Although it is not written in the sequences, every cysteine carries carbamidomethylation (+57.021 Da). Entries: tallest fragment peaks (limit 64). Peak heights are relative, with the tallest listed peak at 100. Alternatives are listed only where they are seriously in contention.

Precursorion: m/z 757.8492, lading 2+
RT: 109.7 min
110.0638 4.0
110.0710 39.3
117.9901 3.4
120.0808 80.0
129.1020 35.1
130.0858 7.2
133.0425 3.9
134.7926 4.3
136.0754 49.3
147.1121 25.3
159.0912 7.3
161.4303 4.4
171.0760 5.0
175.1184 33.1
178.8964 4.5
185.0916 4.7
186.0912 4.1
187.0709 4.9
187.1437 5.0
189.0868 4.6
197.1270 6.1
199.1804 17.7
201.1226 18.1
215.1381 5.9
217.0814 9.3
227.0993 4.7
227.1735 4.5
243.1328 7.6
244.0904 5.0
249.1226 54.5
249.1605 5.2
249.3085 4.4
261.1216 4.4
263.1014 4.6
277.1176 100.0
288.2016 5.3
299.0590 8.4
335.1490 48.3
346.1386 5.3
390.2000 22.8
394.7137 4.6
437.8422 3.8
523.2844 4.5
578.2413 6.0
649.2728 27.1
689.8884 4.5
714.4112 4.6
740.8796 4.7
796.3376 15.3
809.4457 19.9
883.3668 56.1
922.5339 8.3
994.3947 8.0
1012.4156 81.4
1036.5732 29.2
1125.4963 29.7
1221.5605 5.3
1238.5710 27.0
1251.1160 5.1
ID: FELIESFAQDCR
Chance of being right: 0.99
Formula: C66H99N17O22S
Calculated mass: 1513.6871 Da
Precursor mass error: -2.2 ppm
Share of listed intensity explained: 64%
Bonds covered: 9 of 11
Protein match: Pentatricopeptide repeat-containing protein (MEDL_7014, A0A8S3QDA2)
Taxon: Mytilus edulis
Precursor neutral mass: 1513.684 Da
Fragment annotation:
m/z 120.08: immonium F
m/z 133.04: immonium C(cam)
m/z 175.12: y1
m/z 189.09: internal ES-CO
m/z 199.18: internal LI-CO
m/z 215.14: internal EL-CO
m/z 217.08: internal ES
m/z 227.17: internal LI
m/z 243.13: internal EL
m/z 244.09: internal QD
m/z 249.12: a2
m/z 277.12: b2
m/z 335.15: y2
m/z 390.20: b3
m/z 578.24: y4
m/z 649.27: y5
m/z 796.34: y6
m/z 883.37: y7
m/z 994.39: y8-H2O
m/z 1012.42: y8
m/z 1125.50: y9
m/z 1221.56: y10-NH3
m/z 1238.57: y10

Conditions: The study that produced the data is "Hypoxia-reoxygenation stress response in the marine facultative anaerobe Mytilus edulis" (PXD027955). Source organism: Mytilus edulis. Sample conditions: material: digestive gland mitochondria; extract: phosphoprotein enrichment; treatment: normoxic control. Enzymatic digestion was performed using trypsin. Instrument = Q Exactive.